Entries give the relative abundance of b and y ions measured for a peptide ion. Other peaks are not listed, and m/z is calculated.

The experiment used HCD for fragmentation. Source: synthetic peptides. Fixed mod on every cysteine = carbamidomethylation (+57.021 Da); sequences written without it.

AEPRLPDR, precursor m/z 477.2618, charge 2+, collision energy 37
(175.119, 49) y1
(201.087, 7) b2
(290.146, 1) y2
(328.696, 2) y5²⁺
(377.222, 100) y6²⁺
(387.199, 11) y3
(441.743, 1) y7²⁺
(454.241, 4) b4
(500.283, 13) y4
(567.325, 2) b5
(656.384, 1) y5
(753.437, 1) y6
(779.405, 13) b7

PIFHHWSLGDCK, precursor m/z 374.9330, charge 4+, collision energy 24
(147.113, 7) y1
(211.144, 10) b2
(211.589, 2) y3²⁺
(240.100, 8) y4²⁺
(273.475, 1) b6³⁺
(296.642, 2) y5²⁺
(302.485, 6) b7³⁺
(307.143, 43) y2
(316.669, 5) b5²⁺
(397.530, 1) b10³⁺
(409.708, 12) b6²⁺
(422.170, 19) y3
(453.224, 100) b7²⁺
(479.192, 89) y4
(495.271, 3) b4
(509.767, 3) b8²⁺
(538.277, 5) b9²⁺
(592.276, 5) y5
(595.791, 1) b10²⁺
(632.330, 5) b5

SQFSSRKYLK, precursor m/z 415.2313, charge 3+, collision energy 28
(147.113, 18) y1
(216.098, 23) b2
(260.197, 5) y2
(397.748, 3) y6²⁺
(441.264, 22) y7²⁺
(514.798, 100) y8²⁺
(578.827, 8) y9²⁺
(794.488, 2) y6
(881.520, 2) y7

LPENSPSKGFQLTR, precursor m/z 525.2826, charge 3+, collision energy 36
(175.119, 18) y1
(211.144, 8) b2
(276.167, 10) y2
(389.251, 20) y3
(425.251, 13) y7²⁺
(468.767, 5) y8²⁺
(517.293, 72) y9²⁺
(541.262, 2) b5
(560.809, 28) y10²⁺
(617.831, 35) y11²⁺
(664.378, 21) y5
(682.352, 42) y12²⁺
(721.399, 100) y6
(730.878, 37) y13²⁺
(849.494, 19) y7
(936.526, 21) y8
(1033.579, 53) y9
(1120.611, 11) y10
(1234.654, 8) y11

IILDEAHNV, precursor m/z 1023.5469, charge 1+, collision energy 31
(227.175, 25) b2
(232.129, 12) y2
(340.259, 5) b3
(369.188, 100) y3
(440.225, 27) y4
(455.286, 11) b4
(569.268, 19) y5
(584.329, 11) b5
(655.366, 21) b6
(684.295, 19) y6
(792.425, 52) b7
(797.379, 19) y7
(906.468, 38) b8
(910.463, 4) y8

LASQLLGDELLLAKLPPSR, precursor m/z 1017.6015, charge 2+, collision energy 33
(175.119, 8) y1
(185.128, 11) b2
(359.204, 6) y3
(400.219, 22) b4
(456.257, 100) y4
(513.303, 18) b5
(569.341, 22) y5
(697.436, 18) y6
(768.473, 22) y7
(881.557, 20) y8
(925.541, 4) y17²⁺
(927.478, 4) b9
(994.641, 19) y9
(1040.562, 11) b10
(1107.725, 11) y10
(1236.767, 14) y11
(1351.794, 13) y12
(1408.816, 72) y13
(1521.900, 40) y14
(1578.947, 6) b15
(1634.984, 15) y15